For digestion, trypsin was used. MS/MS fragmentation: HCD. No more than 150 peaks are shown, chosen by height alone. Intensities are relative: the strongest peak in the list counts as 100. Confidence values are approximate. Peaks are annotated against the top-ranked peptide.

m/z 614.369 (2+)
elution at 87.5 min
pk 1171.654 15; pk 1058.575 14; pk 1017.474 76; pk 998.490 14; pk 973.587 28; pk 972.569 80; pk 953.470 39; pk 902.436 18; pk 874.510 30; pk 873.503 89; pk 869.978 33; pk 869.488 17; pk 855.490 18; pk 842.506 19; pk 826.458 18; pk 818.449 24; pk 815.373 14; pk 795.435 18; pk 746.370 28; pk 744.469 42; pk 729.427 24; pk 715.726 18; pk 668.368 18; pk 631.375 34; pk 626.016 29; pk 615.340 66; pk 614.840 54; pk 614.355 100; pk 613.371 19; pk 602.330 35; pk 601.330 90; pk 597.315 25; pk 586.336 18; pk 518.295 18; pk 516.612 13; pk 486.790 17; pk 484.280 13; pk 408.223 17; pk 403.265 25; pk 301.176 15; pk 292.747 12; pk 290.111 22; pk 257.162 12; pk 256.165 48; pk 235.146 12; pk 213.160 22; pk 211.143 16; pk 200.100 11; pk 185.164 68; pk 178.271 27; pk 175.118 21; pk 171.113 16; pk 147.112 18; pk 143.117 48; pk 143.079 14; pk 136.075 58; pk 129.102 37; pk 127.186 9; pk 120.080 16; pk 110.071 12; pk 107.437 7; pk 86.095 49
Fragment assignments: [(147.112, "y1 +K"), (403.265, "y3 +QK"), (518.295, "y4 +D"), (631.375, "y5 +I"), (744.469, "y6 +I"), (873.503, "y7 +E"), (972.569, "y8 +V"), (486.790, "y8²⁺"), (143.079, "b2 +AA"), (256.165, "b3 +I"), (484.280, "b5 +VE"), (129.102, "y1-H2O"), (855.490, "y7-H2O"), (86.095, "L/I immonium"), (874.510, "y7+i")]
Proposed peptide: AAIVEIIDQKK
Confidence in the match: 99%
Could also be: none found
Formula: C55H98N14O17 | Calculated mass: 1226.7234 Da | Cleavages seen: 8 of 10 | Neutral mass: 1226.723 Da | Residues whose order the peaks leave open: Q9-K10